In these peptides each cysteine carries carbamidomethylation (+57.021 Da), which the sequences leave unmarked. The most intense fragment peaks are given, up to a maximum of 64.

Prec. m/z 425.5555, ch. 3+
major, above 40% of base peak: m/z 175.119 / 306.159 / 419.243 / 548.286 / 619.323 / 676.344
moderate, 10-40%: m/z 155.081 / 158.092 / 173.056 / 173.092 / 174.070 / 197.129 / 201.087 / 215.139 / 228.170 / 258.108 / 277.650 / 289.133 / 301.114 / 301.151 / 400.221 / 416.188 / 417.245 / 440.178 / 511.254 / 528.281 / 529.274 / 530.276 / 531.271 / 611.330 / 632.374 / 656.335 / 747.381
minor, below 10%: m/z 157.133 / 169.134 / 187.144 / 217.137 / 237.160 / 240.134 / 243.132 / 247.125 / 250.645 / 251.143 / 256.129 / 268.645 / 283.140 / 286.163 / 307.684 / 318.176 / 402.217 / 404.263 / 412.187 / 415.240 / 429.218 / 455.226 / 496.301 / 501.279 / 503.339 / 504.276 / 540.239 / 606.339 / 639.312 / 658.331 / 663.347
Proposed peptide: VKGDQAGAEIMR, probability 0.99
PTMs: none
Share of listed intensity explained: 70%
Bond coverage: 9 of 11
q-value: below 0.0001
Protein: L-aspartate oxidase (SPO3244, Q5LNG1)
Protein positions: 126-137
Species: Ruegeria pomeroyi
Neutral mass: 1273.645 Da
Assigned peaks:
  158.092 y(1)-NH3
  173.056 int(GD)
  173.092 int(AE-CO)
  175.119 y(1)
  201.087 int(AE)
  215.139 int(EI-CO)
  228.170 b(2)
  243.132 int(EI)
  256.129 b(5)-NH3^2+
  258.108 int(GAE)
  289.133 y(2)-NH3
  301.114 int(GDQ)
  301.151 int(KGD)
  306.159 y(2)
  400.221 b(4)
  402.217 y(3)-NH3
  419.243 y(3)
  429.218 y(8)-H2O^2+
  511.254 b(5)-NH3
  528.281 b(5)
  530.276 y(4)-H2O
  548.286 y(4)
  619.323 y(5)
  639.312 b(7)-NH3
  656.335 b(7)
  658.331 y(6)-H2O
  676.344 y(6)
  747.381 y(7)

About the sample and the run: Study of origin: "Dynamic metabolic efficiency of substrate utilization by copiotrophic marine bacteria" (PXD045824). Species in the dataset: Alteromonas macleodii and Ruegeria pomeroyi DSS-3. Two copiotrophic marine bacteria, Ruegeria pomeroyi DSS-3 and Alteromonas macleodii MIT1002, were grown in batch culture on glucose, acetate, or both at equal carbon equivalents. Growth, uptake, respiration and gene and protein expression were followed through the growth cycle to understand determinants of bacterial growth and carbon use efficiency. Proteomes of biological triplicates were measured by label-free LC-MS/MS. Sample conditions: strain: DSS-3; material: cells; medium: glucose + acetate. The peptides result from digestion with trypsin. MS/MS acquired on Orbitrap Fusion.